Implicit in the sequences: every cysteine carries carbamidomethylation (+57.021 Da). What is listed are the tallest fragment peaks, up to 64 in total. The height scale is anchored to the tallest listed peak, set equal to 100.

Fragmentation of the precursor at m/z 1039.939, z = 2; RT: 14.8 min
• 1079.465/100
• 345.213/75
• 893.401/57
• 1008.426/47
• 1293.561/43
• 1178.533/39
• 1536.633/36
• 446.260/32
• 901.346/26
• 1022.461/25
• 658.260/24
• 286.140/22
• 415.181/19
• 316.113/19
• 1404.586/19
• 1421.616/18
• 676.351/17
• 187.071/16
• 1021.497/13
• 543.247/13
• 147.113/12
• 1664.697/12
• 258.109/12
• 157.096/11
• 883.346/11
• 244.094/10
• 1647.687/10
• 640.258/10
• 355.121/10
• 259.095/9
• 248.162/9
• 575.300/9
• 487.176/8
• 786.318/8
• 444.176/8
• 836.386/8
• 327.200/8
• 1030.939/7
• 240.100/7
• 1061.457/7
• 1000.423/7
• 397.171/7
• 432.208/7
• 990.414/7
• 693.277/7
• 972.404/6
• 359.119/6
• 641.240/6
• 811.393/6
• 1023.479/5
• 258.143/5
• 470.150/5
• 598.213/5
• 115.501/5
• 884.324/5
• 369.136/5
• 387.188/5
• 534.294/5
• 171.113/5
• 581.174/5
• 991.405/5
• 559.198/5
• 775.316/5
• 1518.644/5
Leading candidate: VGEEQDQDVADGCTETPTK
Match confidence: 99%
Mods: only the fixed ones | Formula: C82H131N23O38S | Theoretical neutral mass: 2077.8746 Da | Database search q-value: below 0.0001 | Source protein: AHNAK nucleoprotein 2 (AHNAK2, A0A3Q1MK97) | Protein positions: 105-123 | Measured neutral mass: 2077.863 Da | Residues the ladder does not order: none
Identified fragments:
• 1079.465/100 "y10+"
• 345.213/75 "y3+"
• 893.401/57 "y8+"
• 1008.426/47 "y9+"
• 1293.561/43 "y12+"
• 1178.533/39 "y11+"
• 1536.633/36 "y14+"
• 446.260/32 "y4+"
• 901.346/26 "b8+"
• 1022.461/25 "?"
• 658.260/24 "b6+"
• 286.140/22 "b3+"
• 415.181/19 "b4+"
• 316.113/19 "GEE internal"
• 1404.586/19 "y13-NH3+"
• 1421.616/18 "y13+"
• 676.351/17 "y6+"
• 187.071/16 "GE internal"
• 1021.497/13 "?"
• 543.247/13 "b5+"
• 147.113/12 "y1+"
• 1664.697/12 "y15+"
• 258.109/12 "EQ internal"
• 157.096/11 "b2+"
• 883.346/11 "b8-H2O+"
• 244.094/10 "QD internal"
• 1647.687/10 "y15-NH3+"
• 640.258/10 "b6-H2O+"
• 355.121/10 "?"
• 259.095/9 "?"
• 248.162/9 "y2+"
• 575.300/9 "y5+"
• 487.176/8 "QDQD internal"
• 786.318/8 "b7+"
• 444.176/8 "?"
• 836.386/8 "y7+"
• 327.200/8 "y3-H2O+"
• 1030.939/7 "parent-H2O++"
• 240.100/7 "EQ-H2O internal"
• 1061.457/7 "y10-H2O+"
• 1000.423/7 "b9+"
• 397.171/7 "b4-H2O+"
• 432.208/7 "?"
• 990.414/7 "y18++"
• 693.277/7 "?"
• 972.404/6 "?"
• 359.119/6 "DQD internal"
• 641.240/6 "b6-NH3+"
• 811.393/6 "?"
• 1023.479/5 "?"
• 258.143/5 "a3+"
• 470.150/5 "?"
• 598.213/5 "?"
• 115.501/5 "?"
• 884.324/5 "b8-NH3+"
• 369.136/5 "?"
• 387.188/5 "a4+"
• 534.294/5 "?"
• 171.113/5 "VA internal"
• 581.174/5 "?"
• 991.405/5 "y9-NH3+"
• 559.198/5 "?"
• 775.316/5 "?"
• 1518.644/5 "y14-H2O+"

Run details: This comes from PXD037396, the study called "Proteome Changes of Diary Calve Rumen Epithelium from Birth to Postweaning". Source organism: Bos taurus. The sample: strain: Holstein; material: rumen epithelium. The digestion used trypsin. The instrument was Q Exactive HF, and the fragmentation method was HCD.